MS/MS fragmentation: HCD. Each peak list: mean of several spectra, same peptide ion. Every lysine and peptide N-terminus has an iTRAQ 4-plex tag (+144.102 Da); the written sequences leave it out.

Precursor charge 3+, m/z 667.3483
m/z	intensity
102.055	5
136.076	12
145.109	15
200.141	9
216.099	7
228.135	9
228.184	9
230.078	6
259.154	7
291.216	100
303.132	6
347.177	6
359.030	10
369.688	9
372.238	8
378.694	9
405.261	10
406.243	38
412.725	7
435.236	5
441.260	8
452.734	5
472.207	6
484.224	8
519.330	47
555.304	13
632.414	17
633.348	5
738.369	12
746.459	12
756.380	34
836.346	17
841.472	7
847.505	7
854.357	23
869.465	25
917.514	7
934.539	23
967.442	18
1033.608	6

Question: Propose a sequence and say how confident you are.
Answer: NIS[+79.9663]NSNIVSTNLLDK
Match probability: 95%

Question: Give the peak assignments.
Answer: 291.216 = y1, 519.330 = y3, 406.243 = y2, 756.380 = b6-H3PO4, 869.465 = b7-H3PO4, 854.357 = b6, 934.539 = y7, 967.442 = b7, 836.346 = b6-H2O, 632.414 = y4, 145.109 = cleaved tag, 555.304 = b4-H3PO4, 746.459 = y5, 200.141 = internal NI-CO, 228.135 = internal NI, 372.238 = b2, 441.260 = b3-H3PO4, 259.154 = b1, 216.099 = internal TN, 847.505 = y6, 917.514 = y7-NH3, 303.132 = internal STN, 1033.608 = y8

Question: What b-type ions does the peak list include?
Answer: b1, b2, b6 and b7.